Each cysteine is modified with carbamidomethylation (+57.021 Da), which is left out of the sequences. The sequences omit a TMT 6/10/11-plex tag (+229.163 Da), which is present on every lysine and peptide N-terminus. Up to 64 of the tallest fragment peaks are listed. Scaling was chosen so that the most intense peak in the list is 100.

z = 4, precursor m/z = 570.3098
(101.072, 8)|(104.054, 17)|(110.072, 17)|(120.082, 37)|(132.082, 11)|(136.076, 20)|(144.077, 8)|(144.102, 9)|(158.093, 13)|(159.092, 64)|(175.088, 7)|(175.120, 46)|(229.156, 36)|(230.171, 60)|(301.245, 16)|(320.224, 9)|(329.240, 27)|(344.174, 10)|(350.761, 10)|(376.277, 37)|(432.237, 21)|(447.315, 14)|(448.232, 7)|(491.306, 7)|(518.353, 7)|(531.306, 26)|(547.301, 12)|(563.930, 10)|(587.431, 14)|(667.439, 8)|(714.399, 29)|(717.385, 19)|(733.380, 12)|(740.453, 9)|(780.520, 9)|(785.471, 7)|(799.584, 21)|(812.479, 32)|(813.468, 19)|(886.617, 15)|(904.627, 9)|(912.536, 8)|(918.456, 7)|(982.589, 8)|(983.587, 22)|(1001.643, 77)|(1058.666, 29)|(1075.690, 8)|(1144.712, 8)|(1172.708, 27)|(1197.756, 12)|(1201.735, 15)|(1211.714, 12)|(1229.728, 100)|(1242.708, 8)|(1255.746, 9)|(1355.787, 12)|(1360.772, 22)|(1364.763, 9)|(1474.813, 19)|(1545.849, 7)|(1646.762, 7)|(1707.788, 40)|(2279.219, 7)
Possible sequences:
1. KIVSDGNGMNAW(ox)VAWR | 65%
2. KIVSDGNGM(ox)NAWVAWR | 30%
Source protein: Lysozyme C (LYZ, P00698)
Taxon: Gallus gallus
Annotated peaks, assuming the first: immonium M = 104.05, y1-NH3+ = 158.09, immonium W = 159.09, y1+ = 175.12, cleaved tag = 230.17, y2-NH3+ = 344.17, b2++ = 350.76, y3+ = 432.24, y4+ = 531.31, b1+ = 587.43, y5+ = 733.38, b3+ = 799.58, b4+ = 886.62, y7+ = 918.46, b5+ = 1001.64, b6+ = 1058.67, a7+ = 1144.71, b7+ = 1172.71, a8+ = 1201.74, b8-H2O+ = 1211.71, b8+ = 1229.73, b9+ = 1360.77, b10+ = 1474.81, b11+ = 1545.85

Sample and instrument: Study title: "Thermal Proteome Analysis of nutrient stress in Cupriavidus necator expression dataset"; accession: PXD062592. Origin (species): Cupriavidus necator H16. Sample details: strain: H16; material: cells. Proteins were subjected to digestion with trypsin. Data were collected on Q Exactive. Peaks come from MaxQuant's processed lists, in which most multiply charged fragments are given as 1+.